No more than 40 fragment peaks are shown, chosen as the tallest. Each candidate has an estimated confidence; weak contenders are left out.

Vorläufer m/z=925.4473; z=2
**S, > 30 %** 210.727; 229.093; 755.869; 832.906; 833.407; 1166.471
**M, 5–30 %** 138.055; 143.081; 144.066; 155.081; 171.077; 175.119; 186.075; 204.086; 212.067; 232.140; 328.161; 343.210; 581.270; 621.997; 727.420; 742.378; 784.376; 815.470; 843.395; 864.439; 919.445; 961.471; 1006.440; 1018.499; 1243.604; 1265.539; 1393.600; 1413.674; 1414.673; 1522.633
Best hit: GQPGPP(ox)GPQGPP(ox)GIGYEGR
Assignment confidence: 0.70
Neutral mass: 1848.880 Da
Annotated peaks:
175.119	y1
232.140	y2
581.270	y5
755.869	y15 2+
784.376	y16 2+
832.906	y17 2+
833.407	y17 2+ 13C
961.471	y9
1018.499	y10
1243.604	y12
1413.674	y14
1414.673	y14 13C

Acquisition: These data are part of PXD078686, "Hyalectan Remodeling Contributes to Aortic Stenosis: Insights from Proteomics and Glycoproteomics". The sample was sourced from Homo sapiens. Experimental condition: material: aortic valve leaflet; extract: 4 M guanidine hydrochloride extract (core matrisome), deglycosylated. The protease used was trypsin. The instrument in this experiment was Q Exactive HF; ions were fragmented by HCD.